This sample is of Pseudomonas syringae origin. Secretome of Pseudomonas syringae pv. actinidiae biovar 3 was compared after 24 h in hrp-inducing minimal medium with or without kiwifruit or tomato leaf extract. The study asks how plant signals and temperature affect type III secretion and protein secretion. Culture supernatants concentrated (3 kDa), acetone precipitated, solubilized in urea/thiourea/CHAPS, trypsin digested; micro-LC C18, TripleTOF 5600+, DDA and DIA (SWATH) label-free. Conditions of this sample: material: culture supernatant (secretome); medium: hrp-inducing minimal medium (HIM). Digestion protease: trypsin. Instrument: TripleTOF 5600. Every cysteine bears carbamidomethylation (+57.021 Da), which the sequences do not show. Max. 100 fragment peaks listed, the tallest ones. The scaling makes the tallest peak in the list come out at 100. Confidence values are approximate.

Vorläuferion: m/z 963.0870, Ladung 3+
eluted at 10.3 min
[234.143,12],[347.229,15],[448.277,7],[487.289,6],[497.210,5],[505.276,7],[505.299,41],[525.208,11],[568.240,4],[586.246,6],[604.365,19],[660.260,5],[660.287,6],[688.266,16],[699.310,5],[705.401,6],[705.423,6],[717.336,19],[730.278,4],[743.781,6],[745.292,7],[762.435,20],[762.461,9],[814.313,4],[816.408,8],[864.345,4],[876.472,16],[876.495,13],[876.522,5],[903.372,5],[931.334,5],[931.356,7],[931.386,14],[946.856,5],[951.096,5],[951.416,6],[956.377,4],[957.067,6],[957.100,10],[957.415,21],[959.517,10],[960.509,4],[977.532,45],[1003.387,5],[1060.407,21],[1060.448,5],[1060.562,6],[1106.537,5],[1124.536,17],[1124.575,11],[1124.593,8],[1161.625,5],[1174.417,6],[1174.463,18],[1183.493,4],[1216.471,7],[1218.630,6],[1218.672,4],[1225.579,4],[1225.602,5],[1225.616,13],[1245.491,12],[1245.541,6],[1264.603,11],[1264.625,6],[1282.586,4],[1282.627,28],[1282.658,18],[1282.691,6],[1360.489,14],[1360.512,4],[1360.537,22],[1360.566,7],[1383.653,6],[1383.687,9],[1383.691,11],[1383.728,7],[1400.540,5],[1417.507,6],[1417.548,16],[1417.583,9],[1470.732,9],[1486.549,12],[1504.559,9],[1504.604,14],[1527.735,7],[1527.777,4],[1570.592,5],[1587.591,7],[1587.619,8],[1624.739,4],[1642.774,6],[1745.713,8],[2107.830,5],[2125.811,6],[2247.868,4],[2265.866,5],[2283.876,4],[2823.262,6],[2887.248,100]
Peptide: GSGEGHYGWENADGSTGTM(+15.99)TNGTVGTLSK
Confidence: 99%
Molecular formula: C118H179N35O48S
Precursor mass error: +1.0 ppm
Matched intensity: 62%
Cleavages seen: 22 of 28
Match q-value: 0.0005
Taxon: Pseudomonas syringae
Residues whose order the peaks leave open: G1-H6, S28-K29
Ion assignments: 2887.25 [parent], 977.53 [y10], 505.30 [y5], 1282.63 [y13], 957.42 [parent-17^3+], 1060.41 [b10], 762.44 [y8], 604.37 [y6], 1174.46 [b11], 688.27 [b7], 876.47 [y9], 1417.55 [b14], 347.23 [y3], 1225.62 [y12], 1486.55 [b15-18], 234.14 [y2], 1245.49 [b12], 525.21 [b6], 1124.58 [y11], 959.52 [y10-18], 1504.56 [b15], 1470.73 [y15], 1383.69 [y14], 1587.62 [b16-18], 1745.71 [b18-18], 1527.74 [y16], 448.28 [y4], 745.29 [b8], 931.36 [b9], 2125.81 [b21], 1264.63 [y13-18], 957.07 [parent-18^3+], 487.29 [y5-18], 1642.77 [y17], 743.78 [b15-18^2+], 705.42 [y7], 1218.63 [y13-64], 1060.56 [y11-64], 1106.54 [y11-18], 903.37 [a9], 2107.83 [b21-18], 946.86 [b19-18^2+], 1400.54 [b14-17], 2265.87 [b23-18], 497.21 [a6], 2283.88 [b23], 960.51 [y10-17], 1360.51 [b13], 1624.74 [y17-18]